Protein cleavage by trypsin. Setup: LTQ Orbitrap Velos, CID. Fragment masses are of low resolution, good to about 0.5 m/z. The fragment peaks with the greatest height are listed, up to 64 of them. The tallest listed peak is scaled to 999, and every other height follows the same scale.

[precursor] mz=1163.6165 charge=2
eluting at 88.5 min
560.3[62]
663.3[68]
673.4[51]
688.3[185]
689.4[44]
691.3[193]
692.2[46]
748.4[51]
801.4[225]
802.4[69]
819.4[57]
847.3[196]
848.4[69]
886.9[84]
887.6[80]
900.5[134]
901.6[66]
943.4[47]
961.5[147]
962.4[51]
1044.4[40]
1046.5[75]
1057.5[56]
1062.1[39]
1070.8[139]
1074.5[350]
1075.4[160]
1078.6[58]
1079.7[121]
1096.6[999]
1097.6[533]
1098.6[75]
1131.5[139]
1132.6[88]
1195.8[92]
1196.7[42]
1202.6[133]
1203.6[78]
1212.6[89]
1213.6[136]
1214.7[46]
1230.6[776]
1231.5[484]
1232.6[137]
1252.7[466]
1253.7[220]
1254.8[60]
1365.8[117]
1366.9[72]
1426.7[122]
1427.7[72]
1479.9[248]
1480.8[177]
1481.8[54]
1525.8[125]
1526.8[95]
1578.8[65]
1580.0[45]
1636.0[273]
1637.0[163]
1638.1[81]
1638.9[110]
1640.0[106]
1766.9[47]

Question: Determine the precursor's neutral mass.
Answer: Result 2325.218 Da; calc: (m/z − 1.00728) × 2.

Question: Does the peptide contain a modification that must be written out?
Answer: No modification to report.

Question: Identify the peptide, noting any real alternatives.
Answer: GEYGFHGVNIGVPVVLGANGIEK (almost certain, 99%)

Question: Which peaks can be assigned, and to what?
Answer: 1096.6 is y11, 1230.6 is b12, 1097.6 is y11+i, 1231.5 is b12+i, 1252.7 is y13, 1074.5 is b10, 1636.0 is y17, 1479.9 is y15, 801.4 is y8, 1253.7 is y13+i, 847.3 is b8, 691.3 is b6, 688.3 is y7, 1480.8 is y15+i, 1637.0 is y17+i, 1075.4 is b10+i, 961.5 is b9, 1131.5 is b11, 1070.8 is y21²⁺, 1213.6 is b12-NH3, 900.5 is y9, 1202.6 is a12, 1525.8 is b15, 1426.7 is b14, 1079.7 is y11-NH3, 1365.8 is y14, 1638.9 is b16, 1640.0 is b16+i, 1526.8 is b15+i, 1195.8 is y12, 1212.6 is b12-H2O, 1132.6 is b11+i, 886.9 is y18²⁺, 1046.5 is a10, 1427.7 is b14+i, 1366.9 is y14+i, 802.4 is y8+i, 848.4 is b8+i, 663.3 is a6, 901.6 is y9+i, 1578.8 is y16, 560.3 is y5, 1078.6 is y11-H2O, 819.4 is a8, 1057.5 is b10-NH3, 748.4 is b7, 962.4 is b9+i, 673.4 is b6-H2O, 1766.9 is b18, 943.4 is b9-H2O, 692.2 is b6+i, 1214.7 is b12-NH3+i, 1580.0 is y16+i, 689.4 is y7+i, 1196.7 is y12+i

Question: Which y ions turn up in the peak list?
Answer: y5, y7, y8, y9, y11, y12, y13, y14, y15, y16, y17, y18 and y21.

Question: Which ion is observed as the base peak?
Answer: m/z 1096.6 is identified as y11, representing the last 11 residues (PVVLGANGIEK), charge 1+.